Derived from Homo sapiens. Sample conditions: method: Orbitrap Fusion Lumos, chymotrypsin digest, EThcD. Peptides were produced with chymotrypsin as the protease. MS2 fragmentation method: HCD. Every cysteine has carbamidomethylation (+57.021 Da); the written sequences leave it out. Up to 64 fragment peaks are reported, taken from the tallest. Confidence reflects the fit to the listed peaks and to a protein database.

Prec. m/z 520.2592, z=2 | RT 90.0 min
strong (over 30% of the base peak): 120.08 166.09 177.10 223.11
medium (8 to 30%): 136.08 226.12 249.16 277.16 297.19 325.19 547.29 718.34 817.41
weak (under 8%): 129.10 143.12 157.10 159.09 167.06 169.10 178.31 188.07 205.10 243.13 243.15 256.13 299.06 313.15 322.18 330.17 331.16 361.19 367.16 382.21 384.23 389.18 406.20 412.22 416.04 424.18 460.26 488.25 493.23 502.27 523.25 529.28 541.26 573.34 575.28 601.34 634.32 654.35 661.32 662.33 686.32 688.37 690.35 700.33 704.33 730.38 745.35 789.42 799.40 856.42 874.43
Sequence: YLESPAGVGF (secure, 99%)
PTMs: none | Formula: C49H70N10O15 | Mass error: +1.6 ppm | Share of listed intensity explained: 74% | From protein: Lysosomal protective protein (CTSA, P10619) | Protein positions: 125-134
Interpreted peaks: 166.09 (y1+), 223.11 (y2+), 322.18 (y3+), 547.29 (y6+), 634.32 (y7+), 277.16 (b2+), 406.20 (b3+), 493.23 (b4+), 661.32 (b6+), 718.34 (b7+), 817.41 (b8+), 874.43 (b9+), 205.10 (y2-H2O+), 361.19 (y4-H2O+), 745.35 (y8-H2O+), 700.33 (b7-H2O+), 799.40 (b8-H2O+), 856.42 (b9-H2O+), 249.16 (a2+), 690.35 (a7+), 789.42 (a8+), 129.10 (int. GV-CO), 157.10 (int. GV), 169.10 (int. PA), 226.12 (int. PAG), 243.13 (int. LE), 256.13 (int. SPA), 313.15 (int. SPAG), 325.19 (int. PAGV), 330.17 (int. LES), 382.21 (int. PAGVG), 120.08 (immonium F), 136.08 (immonium Y)